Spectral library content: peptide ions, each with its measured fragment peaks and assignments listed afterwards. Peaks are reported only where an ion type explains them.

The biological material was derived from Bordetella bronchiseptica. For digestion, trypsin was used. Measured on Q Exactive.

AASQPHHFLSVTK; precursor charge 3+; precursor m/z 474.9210
101.072 19 Q immonium; 110.072 53 H immonium; 115.087 71 a2; 116.071 5 y2-NH3²⁺; 120.081 18 F immonium; 129.103 100 y1-H2O
130.086 30 y1-NH3; 143.082 39 b2; 147.113 45 y1; 212.104 5 b3-H2O; 230.114 5 b3; 230.151 6 y2-H2O
248.161 25 y2; 269.125 6 int ASQ-H2O; 287.136 8 int ASQ; 372.177 8 int PHH; 434.261 9 y4; 484.769 6 y8²⁺
533.296 18 y9²⁺; 694.413 15 y6; 831.479 15 y7; 1065.580 11 y9
Match confidence: 0.99

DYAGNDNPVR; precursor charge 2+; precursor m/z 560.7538
112.087 7 R-NH3 immonium; 136.076 35 Y immonium; 157.109 4 y1-H2O; 158.093 7 y1-NH3; 175.119 31 y1; 251.103 100 a2
261.087 2 b2-H2O; 279.098 23 b2; 354.214 7 y3-NH3; 358.138 2 int AGND; 371.241 11 y3; 468.259 3 y4-NH3
485.284 20 y4; 600.314 6 y5; 714.350 7 y6; 754.351 3 y7-NH3; 771.376 28 y7; 842.412 30 y8
Match confidence: 0.99

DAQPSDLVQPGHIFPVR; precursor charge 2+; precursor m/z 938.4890
101.071 61 Q immonium; 110.071 14 H immonium; 120.081 18 F immonium; 157.097 5 int PS-CO; 159.077 31 a2; 169.133 5 int PV-CO
175.118 27 y1; 185.092 5 int PS; 187.071 40 b2; 197.129 6 int PV; 200.104 5 int AQ; 200.139 15 int VQ-CO
201.124 7 int DL-CO; 226.121 4 int QP; 228.134 15 int VQ; 229.119 5 int DL; 282.108 5 int PSD-H2O; 297.118 5 b3-H2O
300.119 33 int PSD; 315.128 17 b3; 328.188 4 int DLV; 341.218 4 int LVQ; 354.212 4 y3-NH3; 371.239 32 y3
405.222 5 int PGHI; 413.205 26 int PSDL; 512.273 18 int PSDLV; 518.309 21 y4; 552.291 5 int PGHIF; 631.391 7 y5
640.329 11 int PSDLVQ; 768.456 6 y6; 781.423 7 y14²⁺; 825.474 6 y7; 922.526 100 y8; 1033.556 8 y9-NH3
1050.584 41 y9; 1149.651 18 y10; 1464.798 5 y13; 1561.848 42 y14
Match confidence: 0.99

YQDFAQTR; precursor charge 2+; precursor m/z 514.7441
101.072 3 Q immonium; 112.087 1 R-NH3 immonium; 120.081 9 F immonium; 136.076 100 Y immonium; 158.092 3 y1-NH3; 175.119 8 y1
200.103 1 int AQ; 235.108 3 int DF-CO; 244.093 3 int QD; 259.140 3 y2-NH3; 263.103 3 int DF; 275.102 5 b2-NH3
276.167 4 y2; 292.129 7 b2; 334.139 2 int DFA; 387.199 2 y3-NH3; 404.225 5 y3; 407.156 3 b3
424.207 2 y7-H2O²⁺; 458.234 2 y4-NH3; 475.263 9 y4; 622.331 19 y5; 720.338 2 y6-NH3; 737.358 36 y6
848.390 11 y7-NH3; 865.416 6 y7
Match confidence: 0.99